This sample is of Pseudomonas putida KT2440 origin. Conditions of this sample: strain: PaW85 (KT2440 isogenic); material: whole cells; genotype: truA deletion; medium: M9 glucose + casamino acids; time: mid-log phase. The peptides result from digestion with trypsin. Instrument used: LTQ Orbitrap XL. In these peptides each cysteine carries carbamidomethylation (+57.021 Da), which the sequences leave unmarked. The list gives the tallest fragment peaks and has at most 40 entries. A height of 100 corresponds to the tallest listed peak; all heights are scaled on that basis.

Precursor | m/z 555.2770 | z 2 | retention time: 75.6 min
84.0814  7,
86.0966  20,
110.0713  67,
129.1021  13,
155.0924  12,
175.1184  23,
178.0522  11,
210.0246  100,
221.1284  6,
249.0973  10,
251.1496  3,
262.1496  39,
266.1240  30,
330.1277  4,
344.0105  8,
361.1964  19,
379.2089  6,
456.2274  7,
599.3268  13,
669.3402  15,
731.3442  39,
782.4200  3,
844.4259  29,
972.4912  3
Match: HQLPAWDSR
Match probability: 99%
Mods: none
Formula: C49H72N16O14
Calculated monoisotopic mass: 1108.5414 Da
Precursor mass error: -1.8 ppm
Share of listed intensity explained: 59%
Bonds covered: 5 of 8
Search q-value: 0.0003
Organism: Pseudomonas putida
Order taken from the database: P4-D7
Assignments: 86.0966 is imm L/I; 110.0713 is imm H; 175.1184 is y1; 249.0973 is b2-17; 262.1496 is y2; 266.1240 is b2; 361.1964 is b3-18; 379.2089 is b3; 731.3442 is y6; 844.4259 is y7; 972.4912 is y8